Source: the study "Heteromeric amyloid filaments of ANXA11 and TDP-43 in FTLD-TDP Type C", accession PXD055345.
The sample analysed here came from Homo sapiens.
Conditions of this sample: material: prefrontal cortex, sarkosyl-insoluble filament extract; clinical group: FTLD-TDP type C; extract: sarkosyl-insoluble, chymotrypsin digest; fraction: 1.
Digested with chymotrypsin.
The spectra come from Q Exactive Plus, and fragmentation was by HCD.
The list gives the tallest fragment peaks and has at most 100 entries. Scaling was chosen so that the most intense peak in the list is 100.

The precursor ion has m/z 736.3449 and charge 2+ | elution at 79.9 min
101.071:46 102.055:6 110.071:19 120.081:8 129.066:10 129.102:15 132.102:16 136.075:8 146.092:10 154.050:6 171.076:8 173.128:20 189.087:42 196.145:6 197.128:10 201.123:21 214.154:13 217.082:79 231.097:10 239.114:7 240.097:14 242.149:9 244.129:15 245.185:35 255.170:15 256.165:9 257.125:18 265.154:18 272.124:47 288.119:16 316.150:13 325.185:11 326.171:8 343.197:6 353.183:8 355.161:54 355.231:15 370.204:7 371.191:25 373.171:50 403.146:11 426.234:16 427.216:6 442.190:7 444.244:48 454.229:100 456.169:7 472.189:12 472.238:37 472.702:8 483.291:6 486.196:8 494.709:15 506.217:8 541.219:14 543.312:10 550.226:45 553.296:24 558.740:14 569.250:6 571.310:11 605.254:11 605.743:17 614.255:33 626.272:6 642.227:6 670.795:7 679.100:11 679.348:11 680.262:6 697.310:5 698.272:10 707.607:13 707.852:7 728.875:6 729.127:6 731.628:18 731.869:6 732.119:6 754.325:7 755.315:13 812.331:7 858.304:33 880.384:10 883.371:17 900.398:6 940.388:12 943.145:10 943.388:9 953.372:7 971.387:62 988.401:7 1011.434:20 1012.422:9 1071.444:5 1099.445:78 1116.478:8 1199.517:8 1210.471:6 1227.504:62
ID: SEADASHC(cam)IQQIL
Probability: 99%
Elemental formula: C60H98N18O23S
Error: -1.4 ppm
Measured neutral mass: 1470.675 Da
Residues whose order the peaks leave open: S1-E2, A5-H7
Interpreted peaks:
101.071  immonium Q
102.055  immonium E
110.071  immonium H
132.102  y1
189.087  a2
217.082  b2
245.185  y2
288.119  b3
355.231  y3-H2O
403.146  b4
456.169  b5-H2O
483.291  y4-H2O
486.196  b9^2
541.219  b10-H2O^2
550.226  b10^2
605.254  b11-H2O^2
605.743  b11-NH3^2
614.255  b11^2
670.795  b12^2
680.262  b7-H2O
698.272  b7
858.304  b8
943.388  a9
953.372  b9-H2O
971.387  b9
1071.444  a10
1099.445  b10
1210.471  b11-NH3
1227.504  b11